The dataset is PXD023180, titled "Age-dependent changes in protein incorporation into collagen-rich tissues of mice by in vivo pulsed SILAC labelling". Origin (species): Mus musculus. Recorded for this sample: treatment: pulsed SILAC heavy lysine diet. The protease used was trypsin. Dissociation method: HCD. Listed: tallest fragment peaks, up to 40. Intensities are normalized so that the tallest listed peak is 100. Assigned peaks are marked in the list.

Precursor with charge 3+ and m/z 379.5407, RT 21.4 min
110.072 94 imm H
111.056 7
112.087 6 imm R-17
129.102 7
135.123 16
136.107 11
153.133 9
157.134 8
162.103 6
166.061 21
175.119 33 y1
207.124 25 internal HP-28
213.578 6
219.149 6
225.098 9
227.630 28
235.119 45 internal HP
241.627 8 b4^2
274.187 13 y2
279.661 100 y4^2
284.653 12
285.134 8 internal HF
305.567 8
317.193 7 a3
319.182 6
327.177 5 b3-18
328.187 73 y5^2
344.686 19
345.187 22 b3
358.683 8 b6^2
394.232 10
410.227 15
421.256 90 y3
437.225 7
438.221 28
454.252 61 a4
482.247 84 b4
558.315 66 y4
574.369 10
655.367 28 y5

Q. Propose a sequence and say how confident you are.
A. RSTHPHFVR
Reliability: 99%